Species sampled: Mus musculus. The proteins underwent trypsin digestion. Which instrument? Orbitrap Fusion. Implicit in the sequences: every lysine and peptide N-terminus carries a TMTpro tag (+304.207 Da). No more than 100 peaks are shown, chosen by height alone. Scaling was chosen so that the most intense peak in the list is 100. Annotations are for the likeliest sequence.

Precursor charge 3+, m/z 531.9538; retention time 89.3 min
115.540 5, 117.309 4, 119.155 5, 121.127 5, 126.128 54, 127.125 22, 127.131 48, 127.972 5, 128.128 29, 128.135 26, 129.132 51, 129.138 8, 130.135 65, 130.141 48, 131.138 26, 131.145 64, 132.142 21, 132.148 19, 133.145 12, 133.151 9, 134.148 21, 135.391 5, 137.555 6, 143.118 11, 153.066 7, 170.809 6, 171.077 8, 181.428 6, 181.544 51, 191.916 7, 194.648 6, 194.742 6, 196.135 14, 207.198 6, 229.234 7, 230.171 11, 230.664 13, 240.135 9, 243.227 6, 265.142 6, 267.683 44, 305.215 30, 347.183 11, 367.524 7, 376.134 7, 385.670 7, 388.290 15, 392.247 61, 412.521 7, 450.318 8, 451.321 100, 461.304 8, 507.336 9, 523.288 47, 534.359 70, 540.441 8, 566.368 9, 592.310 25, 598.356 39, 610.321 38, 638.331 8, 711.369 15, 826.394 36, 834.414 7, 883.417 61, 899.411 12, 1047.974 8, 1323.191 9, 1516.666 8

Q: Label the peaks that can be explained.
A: reporter 126.128; reporter 127.125; reporter 127.131; reporter 128.128; reporter 128.135; reporter 129.132; reporter 129.138; reporter 130.135; reporter 130.141; reporter 131.138; reporter 131.145; reporter 132.142; reporter 132.148; reporter 133.145; reporter 133.151; reporter 134.148; cleaved tag 305.215; b1 392.247; y1 451.321; b2 523.288; y2-CH4SO 534.359; b3-H2O 592.310; y2 598.356; b3 610.321; b4 711.369; b5 826.394; b6 883.417

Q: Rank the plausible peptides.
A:
* SMSTDGLM[+15.9949]K | 0.99

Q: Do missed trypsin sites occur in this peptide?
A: The peptide contains none.